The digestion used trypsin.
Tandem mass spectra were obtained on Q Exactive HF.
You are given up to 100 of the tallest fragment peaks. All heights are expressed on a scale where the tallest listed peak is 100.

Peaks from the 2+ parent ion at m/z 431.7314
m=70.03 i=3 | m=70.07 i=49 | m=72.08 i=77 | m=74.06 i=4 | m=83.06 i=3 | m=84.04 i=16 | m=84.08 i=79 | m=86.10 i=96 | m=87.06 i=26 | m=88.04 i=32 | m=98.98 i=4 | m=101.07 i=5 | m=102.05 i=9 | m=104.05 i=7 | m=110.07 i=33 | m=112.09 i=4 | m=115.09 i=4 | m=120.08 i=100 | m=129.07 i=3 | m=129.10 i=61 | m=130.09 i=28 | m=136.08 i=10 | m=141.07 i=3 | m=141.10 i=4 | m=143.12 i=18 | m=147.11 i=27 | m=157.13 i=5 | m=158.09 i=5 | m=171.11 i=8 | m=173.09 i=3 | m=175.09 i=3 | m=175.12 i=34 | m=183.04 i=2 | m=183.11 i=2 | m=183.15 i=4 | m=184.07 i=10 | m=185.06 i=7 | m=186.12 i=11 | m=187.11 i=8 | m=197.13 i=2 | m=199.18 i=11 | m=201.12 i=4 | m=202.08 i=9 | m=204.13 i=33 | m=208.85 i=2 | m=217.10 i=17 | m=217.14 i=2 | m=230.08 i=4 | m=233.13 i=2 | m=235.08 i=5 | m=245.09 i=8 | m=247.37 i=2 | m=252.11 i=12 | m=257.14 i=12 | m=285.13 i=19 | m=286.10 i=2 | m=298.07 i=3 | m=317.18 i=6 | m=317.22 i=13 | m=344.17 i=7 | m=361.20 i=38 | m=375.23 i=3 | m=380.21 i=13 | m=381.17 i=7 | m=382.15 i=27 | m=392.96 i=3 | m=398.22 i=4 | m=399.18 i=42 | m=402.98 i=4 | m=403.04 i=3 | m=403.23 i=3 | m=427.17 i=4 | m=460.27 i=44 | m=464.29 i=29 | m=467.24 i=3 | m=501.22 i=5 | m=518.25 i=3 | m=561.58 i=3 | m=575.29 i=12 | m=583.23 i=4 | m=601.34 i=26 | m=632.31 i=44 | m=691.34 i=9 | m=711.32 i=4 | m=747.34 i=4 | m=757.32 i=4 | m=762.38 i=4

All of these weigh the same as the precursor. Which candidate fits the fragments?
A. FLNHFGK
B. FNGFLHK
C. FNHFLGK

C
The counts of b and y ions that match are 2 for A, 2 for B and 6 for C.

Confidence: confident
Peak labels:
mz,ion
120.08,F immonium
86.10,L/I immonium
84.08,K-NH3 immonium
129.10,y1-H2O
399.18,b3
204.13,y2
110.07,H immonium
464.29,y4
130.09,y1-NH3
147.11,y1
382.15,b3-NH3
87.06,N immonium
601.34,y5
317.22,y3
186.12,y2-H2O
187.11,y2-NH3
245.09,b2-NH3
381.17,b3-H2O
398.22,internal HFL
Probable co-eluting peptide: NDGDVWR, charge 2, m/z 431.20; its peaks: y1 175.12, b2 230.08, y2 361.20, y3 460.27, y4 575.29, y5 632.31, y6 747.34